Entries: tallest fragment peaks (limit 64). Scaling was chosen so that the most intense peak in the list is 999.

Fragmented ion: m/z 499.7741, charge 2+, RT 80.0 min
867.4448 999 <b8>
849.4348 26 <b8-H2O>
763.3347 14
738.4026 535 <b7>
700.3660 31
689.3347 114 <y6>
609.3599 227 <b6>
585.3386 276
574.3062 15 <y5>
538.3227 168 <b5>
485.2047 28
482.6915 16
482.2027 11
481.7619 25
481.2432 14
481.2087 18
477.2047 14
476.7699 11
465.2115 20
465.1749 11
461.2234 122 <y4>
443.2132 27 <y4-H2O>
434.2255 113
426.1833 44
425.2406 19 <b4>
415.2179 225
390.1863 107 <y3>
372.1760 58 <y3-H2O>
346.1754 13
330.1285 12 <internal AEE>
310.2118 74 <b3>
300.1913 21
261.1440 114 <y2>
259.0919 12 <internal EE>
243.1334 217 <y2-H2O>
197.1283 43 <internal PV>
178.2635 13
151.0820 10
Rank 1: LPVDLAEEL
Posterior probability: 0.98
Modified residues: none; Precursor mass error: +0.5 ppm; Share of listed intensity explained: 76%; Backbone bonds with an ion: 6 of 8; Precursor neutral mass: 997.534 Da; Order taken from the database: L1-V3

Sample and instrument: The sample was taken from Homo sapiens. Experimental condition: material: brain tumor tissue; clinical group: medulloblastoma; extract: HLA class I immunoprecipitation (W6/32). Proteolytic digestion was not part of the sample preparation. The mass spectrometer used was Orbitrap Fusion Lumos, with CID as the fragmentation method.